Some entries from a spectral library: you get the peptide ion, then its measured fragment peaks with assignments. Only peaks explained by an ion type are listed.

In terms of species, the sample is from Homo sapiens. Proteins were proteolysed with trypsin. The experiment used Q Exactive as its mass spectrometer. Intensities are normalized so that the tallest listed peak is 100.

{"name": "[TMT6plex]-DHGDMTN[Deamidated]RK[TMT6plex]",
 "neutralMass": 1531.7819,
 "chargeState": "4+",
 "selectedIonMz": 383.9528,
 "mz_values": [110.071, 112.087, 230.170, 232.626, 241.631, 258.178, 266.692, 270.142, 272.135, 318.650, 324.205, 327.655, 345.197, 374.729, 376.275, 440.248, 454.262, 482.255, 515.350, 526.274, 630.377, 654.304],
 "intensity_values": [100, 6, 65, 11, 29, 4, 18, 5, 3, 4, 11, 33, 64, 5, 22, 7, 4, 4, 5, 5, 5, 13],
 "label": ["imm. H", "imm. R-NH3", "cleaved tag", "b2-H2O++", "b2++", "y2-NH3++", "y2++", "b3++", "N[Deamidated]R internal", "b4-H2O++", "y3++", "b4++", "b1", "y4++", "y1", "y5++", "a2", "b2", "y2-NH3", "y7++", "y3-NH3", "b4"]}
Estimated probability: 0.99